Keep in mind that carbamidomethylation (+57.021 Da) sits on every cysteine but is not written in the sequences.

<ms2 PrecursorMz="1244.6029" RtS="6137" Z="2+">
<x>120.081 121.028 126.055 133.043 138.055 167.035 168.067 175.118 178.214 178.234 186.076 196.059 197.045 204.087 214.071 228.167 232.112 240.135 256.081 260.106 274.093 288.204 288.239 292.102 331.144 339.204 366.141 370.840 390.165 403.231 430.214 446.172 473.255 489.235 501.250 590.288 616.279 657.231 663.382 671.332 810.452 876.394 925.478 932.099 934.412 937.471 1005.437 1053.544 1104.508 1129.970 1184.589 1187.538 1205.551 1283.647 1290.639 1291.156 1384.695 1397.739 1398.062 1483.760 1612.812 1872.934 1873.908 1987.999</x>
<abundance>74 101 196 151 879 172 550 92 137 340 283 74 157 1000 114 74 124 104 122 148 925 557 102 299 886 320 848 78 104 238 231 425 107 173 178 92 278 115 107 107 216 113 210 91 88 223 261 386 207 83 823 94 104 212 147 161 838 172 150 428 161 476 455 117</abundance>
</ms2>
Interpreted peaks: {"Imm-F": 120.08, "Imm-C(cam)": 133.04, "y1": 175.12, "internal CV-CO": 232.11, "internal CV": 260.11, "y2": 288.20, "b3": 331.14, "internal PYE": 390.17, "y3": 403.23, "b4": 430.21, "internal CVAD": 446.17, "a5": 473.26, "internal PYEV": 489.24, "b5": 501.25, "b6": 616.28, "y5": 663.38, "y6": 810.45, "b8": 876.39, "y7": 925.48, "b9": 1005.44, "y8": 1053.54, "b10": 1104.51, "y9": 1184.59, "b11-H2O": 1187.54, "b11": 1205.55, "y10": 1283.65, "y11": 1384.70, "y12": 1483.76, "y13": 1612.81, "y15": 1872.93}
Hits: {"GICVADPYEVTVMQDFFIDLR": "near certain"}
Molecular formula: C112H170N26O34S2; Error: +3.9 ppm; Backbone bonds with an ion: 16 of 20; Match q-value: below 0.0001; Protein match: Complement C3 (C3, Q2UVX4); Location: 813-833; Taxon: Bos taurus

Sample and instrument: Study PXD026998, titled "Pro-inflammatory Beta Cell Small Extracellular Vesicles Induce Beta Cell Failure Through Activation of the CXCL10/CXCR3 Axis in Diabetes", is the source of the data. Sample: Mus musculus. Sample conditions: strain: MIN6; material: small extracellular vesicles from beta cells; treatment: pro-inflammatory cytokines. Cleaved with trypsin. The mass spectrometer used was Orbitrap Fusion Lumos, with HCD as the fragmentation method.